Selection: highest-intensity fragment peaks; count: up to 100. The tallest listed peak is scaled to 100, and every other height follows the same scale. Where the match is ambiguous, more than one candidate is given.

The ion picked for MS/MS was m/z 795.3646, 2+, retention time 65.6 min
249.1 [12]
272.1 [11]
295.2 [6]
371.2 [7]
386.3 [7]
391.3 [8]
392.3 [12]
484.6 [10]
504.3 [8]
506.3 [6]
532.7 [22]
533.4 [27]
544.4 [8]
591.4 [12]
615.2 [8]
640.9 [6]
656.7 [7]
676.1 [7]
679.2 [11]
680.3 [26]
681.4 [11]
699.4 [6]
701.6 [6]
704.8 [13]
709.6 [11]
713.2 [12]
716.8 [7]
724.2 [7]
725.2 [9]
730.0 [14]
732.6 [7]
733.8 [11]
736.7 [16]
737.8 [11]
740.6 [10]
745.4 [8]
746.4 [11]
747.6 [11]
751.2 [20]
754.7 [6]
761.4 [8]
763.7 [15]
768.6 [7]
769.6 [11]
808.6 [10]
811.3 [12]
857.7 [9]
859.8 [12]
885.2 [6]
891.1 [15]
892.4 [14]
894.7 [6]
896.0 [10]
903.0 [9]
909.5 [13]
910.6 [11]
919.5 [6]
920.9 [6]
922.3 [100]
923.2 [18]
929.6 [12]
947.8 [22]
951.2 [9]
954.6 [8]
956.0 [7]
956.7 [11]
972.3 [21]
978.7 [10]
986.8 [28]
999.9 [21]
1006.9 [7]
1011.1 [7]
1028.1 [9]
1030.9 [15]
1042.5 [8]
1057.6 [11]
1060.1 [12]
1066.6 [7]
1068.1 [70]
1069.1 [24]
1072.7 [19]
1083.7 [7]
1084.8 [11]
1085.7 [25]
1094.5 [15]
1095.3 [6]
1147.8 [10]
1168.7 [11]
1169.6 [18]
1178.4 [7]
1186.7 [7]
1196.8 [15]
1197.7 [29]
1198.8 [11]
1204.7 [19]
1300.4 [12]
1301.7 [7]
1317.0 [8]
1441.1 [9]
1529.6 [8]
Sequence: [+27.9949]-TATSEYQTFFNPR
Match probability: 50%
Competing matches: TATS[+27.9949]EYQTFFNPR, 30%; TAT[+27.9949]SEYQTFFNPR, 5%; something unlisted, 15%
The site of the modification is ambiguous.
From protein: Prothrombin (F2, P00734) | Organism: Homo sapiens
Fragment annotation (best match):
272.1 → y2
371.2 → b4-H2O
386.3 → y3
391.3 → y6(2+)
533.4 → y4
680.3 → y5
892.4 → b8-H2O or y7-NH3
909.5 → y7
1057.6 → b9
1072.7 → y8
1186.7 → b10-H2O
1204.7 → b10
1301.7 → b11-NH3

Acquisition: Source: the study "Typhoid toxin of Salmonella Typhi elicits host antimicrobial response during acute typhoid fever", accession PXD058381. The specimen is from Homo sapiens. Conditions of this sample: material: blood plasma, immunodepleted of 14 abundant proteins. Proteins were proteolysed with trypsin. Recorded with CID fragmentation (instrument: LTQ Orbitrap Elite). Fragment m/z values are accurate only to about 0.5.